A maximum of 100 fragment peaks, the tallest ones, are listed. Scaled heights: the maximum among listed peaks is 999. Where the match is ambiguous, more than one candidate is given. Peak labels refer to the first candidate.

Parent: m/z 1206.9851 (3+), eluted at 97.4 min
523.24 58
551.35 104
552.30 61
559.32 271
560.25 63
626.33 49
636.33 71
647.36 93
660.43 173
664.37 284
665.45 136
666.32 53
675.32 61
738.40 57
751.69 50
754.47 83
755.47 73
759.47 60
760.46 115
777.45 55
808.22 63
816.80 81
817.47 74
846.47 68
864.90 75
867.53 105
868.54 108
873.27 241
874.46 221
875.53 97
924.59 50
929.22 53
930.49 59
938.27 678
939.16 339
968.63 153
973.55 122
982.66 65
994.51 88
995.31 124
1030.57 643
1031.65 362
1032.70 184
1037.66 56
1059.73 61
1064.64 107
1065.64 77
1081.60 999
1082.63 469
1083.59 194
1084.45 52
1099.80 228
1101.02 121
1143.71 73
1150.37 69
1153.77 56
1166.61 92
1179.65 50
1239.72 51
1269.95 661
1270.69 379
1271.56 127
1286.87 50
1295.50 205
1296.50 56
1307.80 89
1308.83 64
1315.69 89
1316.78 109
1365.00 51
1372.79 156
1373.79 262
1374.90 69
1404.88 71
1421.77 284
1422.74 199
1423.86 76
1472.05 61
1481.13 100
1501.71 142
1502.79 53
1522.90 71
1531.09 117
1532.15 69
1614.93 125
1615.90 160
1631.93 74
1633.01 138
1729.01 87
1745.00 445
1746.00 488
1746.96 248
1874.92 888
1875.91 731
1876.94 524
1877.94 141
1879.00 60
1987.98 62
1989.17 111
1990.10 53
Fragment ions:
y5	559.32
y6 +T	660.43
y7 +V	759.47
y8 +D	874.46
y9 +V	973.55
y10 +G	1030.57
y13 +DGI	1315.69
y14 +G	1372.79
y15 +E	1501.71
y18 +PYI	1874.92
y18²⁺	938.27
y19 +I	1987.98
y21²⁺ +PI	1099.80
y24²⁺ +PEN	1269.95
b7	755.47
b8 +L	868.54
b9 +N	982.66
b10 +V	1081.60
b12 +PE	1307.80
b13 +N	1421.77
b15 +PI	1631.93
b16 +I	1745.00
b16²⁺	873.27
b19²⁺ +PYI	1059.73
b24²⁺	1295.50
b29²⁺	1531.09
b7-NH3	738.40
b10-NH3	1064.64
y5 M+1	560.25
y8 M+1	875.53
y10 M+1	1031.65
b10-NH3 M+1	1065.64
b10 M+1	1082.63
b12 M+1	1308.83
b13 M+1	1422.74
y15 M+1	1502.79
b16 M+1	1746.00
y18 M+1	1875.91
Shortlist: {"ITLQNGKLNVPENPIIPYIEGDGIGVDVTPAMLK": "99%"}
Modified residues: none
Theoretical neutral mass: 3617.9379 Da
Residues whose order the peaks leave open: I1-K7, P11-E12, P14-I15, P17-I19, D22-I24, P30-K34

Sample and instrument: The proteins had been digested by trypsin. Tandem mass spectra were obtained on LTQ Orbitrap Elite by means of CID fragmentation. Fragment m/z values are accurate only to about 0.5.